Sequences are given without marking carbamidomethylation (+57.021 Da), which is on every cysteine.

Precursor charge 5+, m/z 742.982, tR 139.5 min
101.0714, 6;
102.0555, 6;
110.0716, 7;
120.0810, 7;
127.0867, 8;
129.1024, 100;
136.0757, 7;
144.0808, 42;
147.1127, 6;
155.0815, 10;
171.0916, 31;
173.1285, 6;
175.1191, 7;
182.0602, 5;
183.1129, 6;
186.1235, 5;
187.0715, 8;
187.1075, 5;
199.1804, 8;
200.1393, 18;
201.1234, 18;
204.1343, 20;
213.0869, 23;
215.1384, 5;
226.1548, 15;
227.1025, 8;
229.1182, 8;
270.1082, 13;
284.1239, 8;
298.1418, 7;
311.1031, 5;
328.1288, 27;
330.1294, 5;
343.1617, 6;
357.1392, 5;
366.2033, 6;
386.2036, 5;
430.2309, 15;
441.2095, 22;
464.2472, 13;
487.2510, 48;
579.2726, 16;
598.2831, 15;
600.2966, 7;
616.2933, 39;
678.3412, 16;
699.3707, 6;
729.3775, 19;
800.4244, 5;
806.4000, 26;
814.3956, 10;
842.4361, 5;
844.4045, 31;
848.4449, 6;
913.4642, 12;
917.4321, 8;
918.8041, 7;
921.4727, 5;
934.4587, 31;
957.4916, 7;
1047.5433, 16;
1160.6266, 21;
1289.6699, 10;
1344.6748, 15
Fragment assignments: y_1 +K at 147.1127; y_2 +G at 204.1343; y_4 +PE at 430.2309; y_5 +G at 487.2510; y_6 +E at 616.2933; y_7 +I at 729.3775; y_8 +D at 844.4045; y_9 +I at 957.4916; b_2 +AK at 200.1393; b_4 +GE at 386.2036; b_6 +VD at 600.2966; b_7 +V at 699.3707; b_8 +D at 814.3956; b_9 +V at 913.4642; b_27+++ at 918.8041; y_1-H2O at 129.1024; y_2-H2O at 186.1235; y_2-NH3 at 187.1075; y_6-H2O at 598.2831; b_2-NH3 at 183.1129; b_3-H2O++ at 120.0810; GPD internal at 270.1082; EGP internal at 284.1239; DVD internal at 330.1294; SGPD internal at 357.1392; imm. E at 102.0555; imm. H at 110.0716
Putative peptide: AKGEVDVDVPKLEGDLKGPHVDVSGPDIDIEGPEGK
Chance of being right: 0.90
Modifications: none
Chemical formula: C161H260N42O58
Share of listed intensity explained: 47%
Source protein: Neuroblast differentiation-associated protein AHNAK (AHNAK, Q09666)
Protein positions: 2400-2435
Measured neutral mass: 3709.874 Da

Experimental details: The sample was taken from Homo sapiens. Recorded for this sample: material: peripheral blood mononuclear cells; treatment: inflammatory stimulation; extract: nuclear proteins; method: Q Exactive LC-MS/MS. The digestion used trypsin. Fragmentation by HCD.